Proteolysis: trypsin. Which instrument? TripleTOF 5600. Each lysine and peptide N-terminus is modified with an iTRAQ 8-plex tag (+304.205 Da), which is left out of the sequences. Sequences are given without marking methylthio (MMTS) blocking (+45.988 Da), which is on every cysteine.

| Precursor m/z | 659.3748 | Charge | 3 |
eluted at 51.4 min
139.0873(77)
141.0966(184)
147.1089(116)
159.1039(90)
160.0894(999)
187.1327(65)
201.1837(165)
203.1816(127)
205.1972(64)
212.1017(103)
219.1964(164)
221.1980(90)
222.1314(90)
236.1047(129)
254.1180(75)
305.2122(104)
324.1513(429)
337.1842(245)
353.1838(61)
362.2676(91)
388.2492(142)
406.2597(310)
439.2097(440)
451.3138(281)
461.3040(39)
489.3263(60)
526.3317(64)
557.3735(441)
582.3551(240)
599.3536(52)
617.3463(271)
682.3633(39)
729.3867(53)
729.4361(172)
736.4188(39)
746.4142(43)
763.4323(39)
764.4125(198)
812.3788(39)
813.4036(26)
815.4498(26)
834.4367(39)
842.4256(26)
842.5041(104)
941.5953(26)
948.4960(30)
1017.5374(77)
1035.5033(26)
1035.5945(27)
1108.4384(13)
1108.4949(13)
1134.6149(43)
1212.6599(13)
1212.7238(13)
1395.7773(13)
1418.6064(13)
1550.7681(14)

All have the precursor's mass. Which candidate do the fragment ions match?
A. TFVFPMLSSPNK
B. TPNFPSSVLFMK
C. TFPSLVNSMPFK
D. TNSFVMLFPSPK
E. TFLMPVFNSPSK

Which one? B, TPNFPSSVLFMK.

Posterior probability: 99%
Ions assigned: y(1) (451.3138) | y(2) (582.3551) | y(3) (729.4361) | y(4) (842.5041) | y(5) (941.5953) | b(1) (406.2597) | b(3) (617.3463) | b(4) (764.4125) | b(6) (948.4960) | b(8) (1134.6149) | b(3)-H2O (599.3536) | b(4)-H2O (746.4142) | b(7)-H2O (1017.5374) | a(4) (736.4188) | tag ion (305.2122)